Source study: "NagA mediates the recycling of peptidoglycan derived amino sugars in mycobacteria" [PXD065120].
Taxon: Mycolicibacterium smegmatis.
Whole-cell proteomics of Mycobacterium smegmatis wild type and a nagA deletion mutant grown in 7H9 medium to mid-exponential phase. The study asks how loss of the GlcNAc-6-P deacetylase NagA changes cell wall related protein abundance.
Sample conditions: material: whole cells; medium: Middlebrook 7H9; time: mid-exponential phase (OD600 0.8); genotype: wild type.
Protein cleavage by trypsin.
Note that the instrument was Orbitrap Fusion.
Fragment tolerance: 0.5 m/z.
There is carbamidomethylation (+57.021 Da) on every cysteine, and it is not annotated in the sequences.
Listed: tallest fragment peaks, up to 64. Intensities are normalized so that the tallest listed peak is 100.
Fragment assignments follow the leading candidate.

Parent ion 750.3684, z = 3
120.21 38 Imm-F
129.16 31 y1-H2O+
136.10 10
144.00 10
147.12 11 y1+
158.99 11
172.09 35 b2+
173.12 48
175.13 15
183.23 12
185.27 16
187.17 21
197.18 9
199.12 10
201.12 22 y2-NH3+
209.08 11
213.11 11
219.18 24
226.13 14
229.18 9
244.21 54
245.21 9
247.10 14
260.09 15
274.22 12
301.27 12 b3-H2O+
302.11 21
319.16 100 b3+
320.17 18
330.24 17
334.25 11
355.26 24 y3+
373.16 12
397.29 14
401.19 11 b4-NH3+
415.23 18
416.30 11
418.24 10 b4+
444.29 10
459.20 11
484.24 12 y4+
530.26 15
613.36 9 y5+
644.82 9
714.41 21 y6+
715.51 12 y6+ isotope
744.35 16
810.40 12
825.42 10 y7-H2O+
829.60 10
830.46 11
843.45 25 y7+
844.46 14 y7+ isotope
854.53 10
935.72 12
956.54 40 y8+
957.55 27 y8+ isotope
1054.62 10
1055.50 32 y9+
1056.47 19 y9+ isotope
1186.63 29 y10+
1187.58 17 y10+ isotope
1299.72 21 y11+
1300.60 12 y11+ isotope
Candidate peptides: {"NGFVFGEAGALMVIETEEHAK": 0.99}
Modifications: none
Theoretical neutral mass: 2248.0834 Da
Precursor mass error: -0.0 ppm
Explained intensity: 50%
Protein: 3-oxoacyl-[acyl-carrier-protein] synthase 2 (MSMEG_4328, A0R0B5)
Residues: 235-255
Order not fixed by the main ion series: N1-G2, F5-A10, H19-A20